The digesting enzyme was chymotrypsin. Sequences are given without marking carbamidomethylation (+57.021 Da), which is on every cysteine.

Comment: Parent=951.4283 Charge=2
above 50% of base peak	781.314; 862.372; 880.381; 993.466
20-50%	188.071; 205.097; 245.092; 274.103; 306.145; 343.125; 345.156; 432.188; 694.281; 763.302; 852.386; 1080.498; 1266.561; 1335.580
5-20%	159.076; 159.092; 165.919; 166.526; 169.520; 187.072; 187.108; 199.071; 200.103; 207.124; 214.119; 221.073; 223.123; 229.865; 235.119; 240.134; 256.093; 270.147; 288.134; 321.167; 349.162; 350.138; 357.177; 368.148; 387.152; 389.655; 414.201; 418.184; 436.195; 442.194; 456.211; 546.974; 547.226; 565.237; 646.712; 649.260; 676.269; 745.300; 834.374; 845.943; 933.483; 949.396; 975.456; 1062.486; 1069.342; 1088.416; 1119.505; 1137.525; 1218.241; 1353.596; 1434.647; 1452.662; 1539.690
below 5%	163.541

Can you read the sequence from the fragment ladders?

The precursor ion (m/z 951.4283, charge 2+) has a neutral mass of 1900.842 Da.

b series, N-terminal residue first, counted from a proton (1.007):
b 349.162: +348.155 = an unresolved gap
b 436.195: +87.033 = S
b 565.237: +129.042 = E
b 694.281: +129.044 = E
b 781.314: +87.033 = S
b 880.381: +99.067 = V
b 993.466: +113.085 = L/I
b 1080.498: +87.032 = S
b 1137.525: +57.027 = G
b 1266.561: +129.036 = E
b 1353.596: +87.035 = S
b 1452.662: +99.066 = V
b 1539.690: +87.028 = S
Delta (MH+ - H2O - last b): 344.15 = an unresolved gap

Sequence with mass gaps: (348.155 Da)SEESVLSGESVS(344.15 Da). Each L may be isoleucine.

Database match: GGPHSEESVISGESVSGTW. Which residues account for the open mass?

348.155: GGPH, 348.155 by calculation
344.15: GTW, 344.148 by calculation
Total: 1900.844 Da calculated, 1900.842 Da from the precursor.

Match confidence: secure
Peak identities:
int. GT: 159.076
imm. W: 159.092
int. GE: 187.072
int. SV: 187.108
y1: 205.097
int. PH-CO: 207.124
int. PH: 235.119
int. SGE-H2O: 256.093
int. SGE: 274.103
y2-H2O: 288.134
y2: 306.145
a4: 321.167
y3-H2O: 345.156
b4: 349.162
b5-H2O: 418.184
y4-H2O: 432.188
b5: 436.195
b6-H2O: 547.226
b6: 565.237
b7-H2O: 676.269
b7: 694.281
b8-H2O: 763.302
b8: 781.314
a9: 852.386
b9-H2O: 862.372
b9: 880.381
b10-H2O: 975.456
b10: 993.466
b11-H2O: 1062.486
b11: 1080.498
b12-H2O: 1119.505
b12: 1137.525
b13: 1266.561
b14-H2O: 1335.580
b14: 1353.596
b15-H2O: 1434.647
b15: 1452.662
b16: 1539.690